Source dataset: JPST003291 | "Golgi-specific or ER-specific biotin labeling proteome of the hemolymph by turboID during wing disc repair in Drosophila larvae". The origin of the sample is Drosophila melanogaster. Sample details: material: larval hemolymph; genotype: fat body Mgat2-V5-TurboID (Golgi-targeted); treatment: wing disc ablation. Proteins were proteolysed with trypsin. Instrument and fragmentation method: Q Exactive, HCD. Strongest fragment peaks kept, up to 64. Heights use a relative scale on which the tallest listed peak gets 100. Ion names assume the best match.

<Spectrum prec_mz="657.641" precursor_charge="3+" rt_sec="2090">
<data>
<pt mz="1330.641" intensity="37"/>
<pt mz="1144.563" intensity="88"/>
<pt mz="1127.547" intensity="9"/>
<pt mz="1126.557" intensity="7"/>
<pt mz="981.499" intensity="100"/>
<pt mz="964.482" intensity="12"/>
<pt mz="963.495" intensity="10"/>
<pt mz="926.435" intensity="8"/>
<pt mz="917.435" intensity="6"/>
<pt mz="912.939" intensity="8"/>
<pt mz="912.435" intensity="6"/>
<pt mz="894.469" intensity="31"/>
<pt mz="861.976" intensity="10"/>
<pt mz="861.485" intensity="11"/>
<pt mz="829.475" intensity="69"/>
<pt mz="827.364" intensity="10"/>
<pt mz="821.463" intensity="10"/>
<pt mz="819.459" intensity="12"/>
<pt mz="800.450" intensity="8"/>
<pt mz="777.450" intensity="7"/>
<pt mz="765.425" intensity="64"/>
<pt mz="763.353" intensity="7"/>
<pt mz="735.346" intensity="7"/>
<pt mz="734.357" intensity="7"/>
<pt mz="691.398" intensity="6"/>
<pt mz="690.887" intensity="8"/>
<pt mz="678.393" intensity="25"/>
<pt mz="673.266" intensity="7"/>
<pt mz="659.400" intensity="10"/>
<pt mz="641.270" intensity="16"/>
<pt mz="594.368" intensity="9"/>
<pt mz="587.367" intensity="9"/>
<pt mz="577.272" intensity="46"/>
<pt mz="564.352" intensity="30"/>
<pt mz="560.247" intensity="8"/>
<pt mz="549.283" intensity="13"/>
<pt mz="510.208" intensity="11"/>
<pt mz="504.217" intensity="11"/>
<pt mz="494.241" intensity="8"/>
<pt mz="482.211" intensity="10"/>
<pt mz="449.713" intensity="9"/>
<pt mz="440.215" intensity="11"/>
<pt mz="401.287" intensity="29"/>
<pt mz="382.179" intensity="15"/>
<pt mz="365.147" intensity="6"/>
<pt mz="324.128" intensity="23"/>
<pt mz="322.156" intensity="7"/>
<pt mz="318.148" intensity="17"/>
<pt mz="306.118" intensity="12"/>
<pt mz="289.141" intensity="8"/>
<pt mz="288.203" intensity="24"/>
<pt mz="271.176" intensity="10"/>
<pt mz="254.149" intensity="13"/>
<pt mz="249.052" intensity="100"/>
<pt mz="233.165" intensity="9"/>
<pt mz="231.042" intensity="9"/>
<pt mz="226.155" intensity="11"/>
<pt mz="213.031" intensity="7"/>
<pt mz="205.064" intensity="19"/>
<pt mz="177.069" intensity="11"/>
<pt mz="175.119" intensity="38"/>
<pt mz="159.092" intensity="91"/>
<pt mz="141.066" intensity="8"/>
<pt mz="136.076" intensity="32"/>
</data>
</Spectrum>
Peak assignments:
136.076: immonium Y
141.066: b2-CH4SO+
159.092: immonium W
175.119: y1+
177.069: a2+
205.064: b2+
254.149: b3-CH4SO+
271.176: y2-NH3+
288.203: y2+
306.118: int(GEH-H2O)
318.148: b3+
324.128: int(GEH)
365.147: int(SNY)
401.287: y3+
440.215: b5-CH4SO+
504.217: b5+
510.208: int(GEHW)
564.352: y4+
577.272: b6-CH4SO+
641.270: b6+
678.393: y5+
734.357: y11++
763.353: b7-CH4SO+
765.425: y6+
894.469: y7+
912.435: y15++
912.939: y15++ M+1
963.495: y8-H2O+
964.482: y8-NH3+
981.499: y8+
1126.557: y9-H2O+
1144.563: y9+
1330.641: y10+
Proposed sequence: M(ox)GLGEHWYSESNYILR, probability 99%
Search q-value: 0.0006 | Protein's organism: Drosophila melanogaster